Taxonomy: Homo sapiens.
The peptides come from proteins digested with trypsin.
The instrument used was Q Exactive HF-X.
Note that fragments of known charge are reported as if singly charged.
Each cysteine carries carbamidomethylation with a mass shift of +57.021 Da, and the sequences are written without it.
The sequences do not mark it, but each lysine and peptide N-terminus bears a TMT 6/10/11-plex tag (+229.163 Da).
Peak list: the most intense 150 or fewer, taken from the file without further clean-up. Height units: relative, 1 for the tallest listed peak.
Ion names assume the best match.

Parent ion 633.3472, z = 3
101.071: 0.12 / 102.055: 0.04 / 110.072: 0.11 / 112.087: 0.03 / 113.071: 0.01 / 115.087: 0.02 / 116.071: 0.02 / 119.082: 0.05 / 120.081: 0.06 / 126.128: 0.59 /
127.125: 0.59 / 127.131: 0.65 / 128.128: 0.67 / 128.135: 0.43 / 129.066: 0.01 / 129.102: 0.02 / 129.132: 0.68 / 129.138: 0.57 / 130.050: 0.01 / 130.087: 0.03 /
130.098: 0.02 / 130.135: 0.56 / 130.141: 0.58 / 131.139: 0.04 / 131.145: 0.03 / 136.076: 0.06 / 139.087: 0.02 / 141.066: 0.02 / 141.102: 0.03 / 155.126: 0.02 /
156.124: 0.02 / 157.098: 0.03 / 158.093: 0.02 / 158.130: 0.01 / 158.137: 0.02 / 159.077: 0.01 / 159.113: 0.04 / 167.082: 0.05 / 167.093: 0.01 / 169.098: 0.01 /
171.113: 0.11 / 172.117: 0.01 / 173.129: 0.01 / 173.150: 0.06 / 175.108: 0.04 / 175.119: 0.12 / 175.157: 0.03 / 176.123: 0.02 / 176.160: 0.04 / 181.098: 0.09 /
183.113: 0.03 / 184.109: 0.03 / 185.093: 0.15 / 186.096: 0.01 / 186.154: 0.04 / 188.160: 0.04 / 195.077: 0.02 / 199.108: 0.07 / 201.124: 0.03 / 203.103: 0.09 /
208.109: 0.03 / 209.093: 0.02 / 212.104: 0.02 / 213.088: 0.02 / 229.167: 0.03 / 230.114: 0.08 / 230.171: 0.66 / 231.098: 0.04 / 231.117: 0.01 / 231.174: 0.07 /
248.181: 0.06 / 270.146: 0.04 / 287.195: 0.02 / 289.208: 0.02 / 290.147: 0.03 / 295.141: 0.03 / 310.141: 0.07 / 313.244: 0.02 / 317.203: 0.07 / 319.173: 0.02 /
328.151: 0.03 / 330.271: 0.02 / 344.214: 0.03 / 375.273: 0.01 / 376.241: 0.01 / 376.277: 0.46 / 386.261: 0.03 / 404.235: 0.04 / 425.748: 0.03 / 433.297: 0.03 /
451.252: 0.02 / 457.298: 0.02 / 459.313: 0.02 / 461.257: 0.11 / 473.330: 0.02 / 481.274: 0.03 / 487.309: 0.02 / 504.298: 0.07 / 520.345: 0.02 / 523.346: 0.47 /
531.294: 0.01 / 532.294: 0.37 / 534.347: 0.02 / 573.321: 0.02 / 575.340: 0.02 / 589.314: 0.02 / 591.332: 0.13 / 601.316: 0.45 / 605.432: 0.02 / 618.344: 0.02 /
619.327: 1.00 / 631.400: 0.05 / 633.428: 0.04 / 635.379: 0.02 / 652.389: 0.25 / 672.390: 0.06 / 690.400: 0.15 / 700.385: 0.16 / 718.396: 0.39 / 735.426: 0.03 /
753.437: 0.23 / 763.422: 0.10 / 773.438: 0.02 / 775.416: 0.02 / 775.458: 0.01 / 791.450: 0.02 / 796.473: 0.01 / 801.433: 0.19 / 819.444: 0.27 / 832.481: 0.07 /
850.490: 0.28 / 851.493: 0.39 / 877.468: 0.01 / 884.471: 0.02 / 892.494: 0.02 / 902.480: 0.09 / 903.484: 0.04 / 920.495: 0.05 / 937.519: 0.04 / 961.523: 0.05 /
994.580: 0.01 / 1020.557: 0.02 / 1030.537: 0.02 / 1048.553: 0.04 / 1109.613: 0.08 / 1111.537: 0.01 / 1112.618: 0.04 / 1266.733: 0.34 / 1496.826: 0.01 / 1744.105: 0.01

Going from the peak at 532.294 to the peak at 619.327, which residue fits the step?
Taking the difference yields 87.033, in agreement with serine (S), residue mass 87.032.

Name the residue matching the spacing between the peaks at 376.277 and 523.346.
Delta = 147.069; match: phenylalanine (F) (residue mass 147.068).

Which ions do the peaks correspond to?
619.327 b5 | 129.132 reporter ion | 128.128 reporter ion | 230.171 intact tag | 127.131 reporter ion | 127.125 reporter ion | 126.128 reporter ion | 130.141 reporter ion | 129.138 reporter ion | 130.135 reporter ion | 523.346 y2 | 376.277 y1 | 601.316 b5-H2O | 128.135 reporter ion | 718.396 b6 | 532.294 b4 | 850.490 y5 | 819.444 b7 | 652.389 y3 | 753.437 y4 | 801.433 b7-H2O | 700.385 b6-H2O | 690.400 a6 | 185.093 TT-H2O internal | 591.332 a5 | 101.071 imm(Q) | 461.257 b3 | 171.113 PT-CO internal | 181.098 PT-H2O internal | 902.480 b8-H2O | 203.103 TT internal | 230.114 TQ internal | 832.481 y5-H2O | 231.174 intact tag isotope | 317.203 b1 | 199.108 PT internal | 504.298 a4 | 310.141 PTE-H2O internal | 120.081 imm(F) | 961.523 y6-NH3 | 920.495 b8 | 102.055 imm(E) | 1048.553 b9 | 903.484 b8-H2O isotope | 404.235 b2 | 131.139 reporter ion | 231.098 TE internal | 175.108 TT-CO internal | 201.124 VT internal | 735.426 y4-H2O | 328.151 PTE internal | 131.145 reporter ion | 183.113 VT-H2O internal | 425.748 y5++ | 892.494 a8 | 289.208 a1 | 213.088 TE-H2O internal | 141.066 AS-H2O internal | 791.450 a7 | 212.104 TQ-H2O internal | 1030.537 b9-H2O | 1020.557 a9 | 376.241 a2 | 172.117 PT-CO internal isotope | 173.129 VT-CO internal | 159.077 AS internal | 186.096 TT-H2O internal isotope | 129.066 GA internal | 531.294 y7-H2O++ | 231.117 TQ internal isotope

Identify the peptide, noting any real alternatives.
1. SSGASVTTQPTEFK, 99%

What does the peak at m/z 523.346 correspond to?
m/z: 523.346 | Ion: y2 | Description: the last 2 residues (FK), charge 1+

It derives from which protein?
Polymerase delta-interacting protein 3 (POLDIP3, Q9BY77), residues 405 to 418.

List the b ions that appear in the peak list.
b1, b2, b3, b4, b5, b6, b7, b8 and b9.

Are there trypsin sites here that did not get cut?
None present.